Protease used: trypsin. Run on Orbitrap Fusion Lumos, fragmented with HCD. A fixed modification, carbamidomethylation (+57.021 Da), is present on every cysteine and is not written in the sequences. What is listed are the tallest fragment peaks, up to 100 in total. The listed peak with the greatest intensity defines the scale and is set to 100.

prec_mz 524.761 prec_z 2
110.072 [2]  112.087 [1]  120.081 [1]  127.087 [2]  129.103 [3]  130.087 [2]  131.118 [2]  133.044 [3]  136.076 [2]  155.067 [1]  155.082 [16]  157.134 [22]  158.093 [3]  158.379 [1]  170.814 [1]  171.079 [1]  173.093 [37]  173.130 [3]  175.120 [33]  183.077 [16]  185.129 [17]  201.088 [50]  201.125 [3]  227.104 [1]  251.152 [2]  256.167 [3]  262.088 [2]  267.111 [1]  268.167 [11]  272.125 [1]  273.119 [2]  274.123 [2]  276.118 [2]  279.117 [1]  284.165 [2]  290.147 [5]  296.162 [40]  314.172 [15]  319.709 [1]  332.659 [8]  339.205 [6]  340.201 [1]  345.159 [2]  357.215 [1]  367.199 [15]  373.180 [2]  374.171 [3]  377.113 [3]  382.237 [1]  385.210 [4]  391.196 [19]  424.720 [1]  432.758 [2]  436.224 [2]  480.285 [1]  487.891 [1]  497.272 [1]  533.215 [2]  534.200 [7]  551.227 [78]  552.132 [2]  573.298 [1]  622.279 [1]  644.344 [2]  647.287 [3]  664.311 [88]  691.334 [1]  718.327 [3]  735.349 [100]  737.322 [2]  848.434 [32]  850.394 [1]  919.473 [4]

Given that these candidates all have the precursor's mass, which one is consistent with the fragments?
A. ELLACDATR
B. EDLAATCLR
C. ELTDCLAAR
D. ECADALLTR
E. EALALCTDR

E, i.e. EALALCTDR. For the b and y ions, the match counts are 2 for A, 2 for B, 2 for C, 2 for D and 14 for E.

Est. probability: 0.99
Marked peaks: {"Imm-R-NH3": 112.09, "Imm-C(cam)": 133.04, "AL-CO internal": 157.13, "y1-NH3": 158.09, "a2": 173.09, "y1": 175.12, "b2-H2O": 183.08, "AL internal": 185.13, "b2": 201.09, "ALA internal": 256.17, "CT internal": 262.09, "y4-H2O^2": 267.11, "y2-NH3": 273.12, "LC internal": 274.12, "y4^2": 276.12, "y2": 290.15, "b3-H2O": 296.16, "b3": 314.17, "y5^2": 332.66, "ALC internal": 345.16, "a4": 357.22, "b4-H2O": 367.20, "y3-NH3": 374.17, "CTD internal": 377.11, "b4": 385.21, "y3": 391.20, "y7^2": 424.72, "b5-H2O": 480.29, "y4-H2O": 533.22, "y4-NH3": 534.20, "y4": 551.23, "y5-NH3": 647.29, "y5": 664.31, "y6-NH3": 718.33, "y6": 735.35, "y7": 848.43, "y8": 919.47}